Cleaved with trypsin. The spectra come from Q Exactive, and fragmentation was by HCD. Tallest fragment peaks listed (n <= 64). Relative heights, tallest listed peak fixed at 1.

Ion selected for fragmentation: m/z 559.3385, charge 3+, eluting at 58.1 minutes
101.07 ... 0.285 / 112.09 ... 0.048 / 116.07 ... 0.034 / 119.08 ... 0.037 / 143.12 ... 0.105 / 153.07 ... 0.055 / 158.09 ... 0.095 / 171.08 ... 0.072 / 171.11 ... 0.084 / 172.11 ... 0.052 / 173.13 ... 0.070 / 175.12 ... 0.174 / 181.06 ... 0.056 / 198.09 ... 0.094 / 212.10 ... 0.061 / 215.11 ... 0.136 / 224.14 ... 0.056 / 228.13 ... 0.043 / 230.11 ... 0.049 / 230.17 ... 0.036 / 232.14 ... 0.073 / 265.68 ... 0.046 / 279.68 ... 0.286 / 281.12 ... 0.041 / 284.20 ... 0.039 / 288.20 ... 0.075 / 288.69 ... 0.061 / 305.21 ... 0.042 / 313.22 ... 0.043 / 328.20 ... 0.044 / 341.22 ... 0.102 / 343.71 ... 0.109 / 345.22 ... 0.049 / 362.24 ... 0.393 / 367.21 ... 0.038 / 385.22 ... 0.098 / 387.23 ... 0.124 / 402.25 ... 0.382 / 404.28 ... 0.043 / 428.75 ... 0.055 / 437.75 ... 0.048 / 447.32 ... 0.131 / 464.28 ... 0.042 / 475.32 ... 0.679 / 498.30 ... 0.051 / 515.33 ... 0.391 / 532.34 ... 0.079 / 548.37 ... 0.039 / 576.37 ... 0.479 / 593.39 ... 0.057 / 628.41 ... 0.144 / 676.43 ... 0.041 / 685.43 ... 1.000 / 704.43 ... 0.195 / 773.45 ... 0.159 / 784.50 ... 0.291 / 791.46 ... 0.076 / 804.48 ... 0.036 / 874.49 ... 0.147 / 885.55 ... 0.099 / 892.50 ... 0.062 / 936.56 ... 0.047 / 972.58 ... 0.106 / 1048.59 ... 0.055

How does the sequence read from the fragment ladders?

With m/z 559.3385 and charge 3+, the precursor has a neutral mass of 1674.994 Da.

Series: y; read from: C-terminus; start: water plus a proton (19.018):
y1 175.12: +156.10 = R
y2 232.14: +57.02 = G
y3 345.22: +113.08 = L/I
y4 402.25: +57.03 = G
y5 515.33: +113.08 = L/I
y6 628.41: +113.08 = L/I
y7 685.43: +57.02 = G
y8 784.50: +99.07 = V
y9 885.55: +101.05 = T
y10 972.58: +87.03 = S
Intact peptide (MH+) less the final y ion: 703.42 = a gap (residues unknown)

Stepping through the b ions from the N-terminus, beginning from a proton (1.007):
b1 362.24: +361.23 = G with the terminal +304.21
b2 475.32: +113.08 = L/I
b3 576.37: +101.05 = T
b4 704.43: +128.06 = Q
b5 791.46: +87.03 = S
b6 892.50: +101.04 = T
b? 1048.59: +156.09 = perhaps R, or G + V (order unknown)

This spectrum was matched to [+304.2071]-GLTQSTVGIIGLGR, which has a computed mass of 1674.995 Da. The mass differences alone cannot distinguish L from I.

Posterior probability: 99%
Fragment assignments:
| m/z | ion |
|---|---|
| 685.43 | y7 |
| 475.32 | b2 |
| 576.37 | b3 |
| 362.24 | b1 |
| 515.33 | y5 |
| 402.25 | y4 |
| 784.50 | y8 |
| 101.07 | Q immonium |
| 704.43 | b4 |
| 175.12 | y1 |
| 773.45 | b5-H2O |
| 874.49 | b6-H2O |
| 628.41 | y6 |
| 215.11 | y2-NH3 |
| 447.32 | a2 |
| 972.58 | y10 |
| 143.12 | int GI-CO |
| 341.22 | int GIIG |
| 885.55 | y9 |
| 385.22 | y4-NH3 |
| 158.09 | y1-NH3 |
| 171.11 | int GI |
| 791.46 | b5 |
| 232.14 | y2 |
| 892.50 | b6 |
| 212.10 | int TQ-H2O |
| 1048.59 | b8 |
| 498.30 | y5-NH3 |
| 345.22 | y3 |
| 230.11 | int TQ |
| 112.09 | R-NH3 immonium |
| 328.20 | y3-NH3 |
| 228.13 | int GLG |
| 305.21 | whole tag |
| 676.43 | a4 |
| 548.37 | a3 |
| 284.20 | int GII |